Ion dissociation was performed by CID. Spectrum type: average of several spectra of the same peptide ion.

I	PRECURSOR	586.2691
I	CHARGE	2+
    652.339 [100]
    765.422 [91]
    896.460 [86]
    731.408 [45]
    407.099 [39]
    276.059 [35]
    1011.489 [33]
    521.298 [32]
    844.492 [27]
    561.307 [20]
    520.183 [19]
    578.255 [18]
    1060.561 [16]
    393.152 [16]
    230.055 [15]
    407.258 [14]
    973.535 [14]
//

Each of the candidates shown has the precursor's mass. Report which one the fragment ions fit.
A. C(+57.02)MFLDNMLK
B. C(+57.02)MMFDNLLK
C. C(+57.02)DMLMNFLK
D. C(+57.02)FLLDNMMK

The answer is C, C(+57.02)DMLMNFLK.

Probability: 99%
Peaks accounted for: 276.059 is b2 | 393.152 is internal MNF | 407.099 is b3 | 407.258 is y3 | 520.183 is b4 | 521.298 is y4 | 652.339 is y5 | 765.422 is y6 | 896.460 is y7 | 1011.489 is y8